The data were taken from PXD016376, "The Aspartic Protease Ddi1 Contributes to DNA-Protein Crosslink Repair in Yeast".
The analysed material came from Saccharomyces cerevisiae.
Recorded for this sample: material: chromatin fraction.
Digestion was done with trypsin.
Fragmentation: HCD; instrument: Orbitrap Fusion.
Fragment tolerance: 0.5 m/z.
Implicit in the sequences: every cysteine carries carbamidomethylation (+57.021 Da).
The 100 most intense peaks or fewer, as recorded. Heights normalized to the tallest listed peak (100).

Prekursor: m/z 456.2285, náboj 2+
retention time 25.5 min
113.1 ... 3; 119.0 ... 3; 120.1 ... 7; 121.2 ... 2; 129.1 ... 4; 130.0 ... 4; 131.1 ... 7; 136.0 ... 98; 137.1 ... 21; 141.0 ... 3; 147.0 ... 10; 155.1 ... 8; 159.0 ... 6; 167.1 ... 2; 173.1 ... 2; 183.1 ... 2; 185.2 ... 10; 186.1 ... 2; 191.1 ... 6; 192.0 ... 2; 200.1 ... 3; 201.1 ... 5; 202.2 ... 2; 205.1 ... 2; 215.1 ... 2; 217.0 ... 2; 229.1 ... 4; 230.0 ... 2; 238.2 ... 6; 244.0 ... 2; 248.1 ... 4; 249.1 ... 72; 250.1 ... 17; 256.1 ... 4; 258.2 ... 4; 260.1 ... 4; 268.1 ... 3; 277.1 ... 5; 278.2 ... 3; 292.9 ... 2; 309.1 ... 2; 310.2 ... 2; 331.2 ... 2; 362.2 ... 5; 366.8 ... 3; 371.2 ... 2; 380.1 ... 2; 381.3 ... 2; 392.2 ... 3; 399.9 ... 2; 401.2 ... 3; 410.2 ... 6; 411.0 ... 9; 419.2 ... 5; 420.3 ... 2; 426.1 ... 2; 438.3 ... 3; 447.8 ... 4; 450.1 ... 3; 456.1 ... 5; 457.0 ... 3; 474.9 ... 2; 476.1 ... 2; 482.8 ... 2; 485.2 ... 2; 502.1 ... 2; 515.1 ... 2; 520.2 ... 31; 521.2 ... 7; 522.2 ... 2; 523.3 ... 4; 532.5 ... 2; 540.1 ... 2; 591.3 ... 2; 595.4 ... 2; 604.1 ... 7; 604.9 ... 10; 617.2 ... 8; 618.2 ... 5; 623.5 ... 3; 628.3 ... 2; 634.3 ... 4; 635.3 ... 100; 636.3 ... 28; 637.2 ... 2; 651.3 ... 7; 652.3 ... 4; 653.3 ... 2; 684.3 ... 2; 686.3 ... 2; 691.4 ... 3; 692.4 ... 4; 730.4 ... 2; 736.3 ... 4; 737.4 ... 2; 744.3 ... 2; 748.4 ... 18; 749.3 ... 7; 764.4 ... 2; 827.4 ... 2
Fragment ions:
185.2: y1
256.1: y2
419.2: y3
520.2: y4
635.3: y5
748.4: y6
277.1: b2
392.2: b3
167.1: y1-H2O
238.2: y2-H2O
401.2: y3-H2O
617.2: y5-H2O
249.1: a2
420.3: y3 iso1
521.2: y4 iso1
636.3: y5 iso1
749.3: y6 iso1
Ranking:
#1 YIDTYAR(+10) - 0.99
Formula: C35[13C]6H60N6[15N]4O13
Calculated monoisotopic mass: 910.4424 Da
Precursor error: +0.1 ppm
Matched intensity: 43%
Bonds covered: 6 of 6
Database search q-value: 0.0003
Neutral mass: 910.442 Da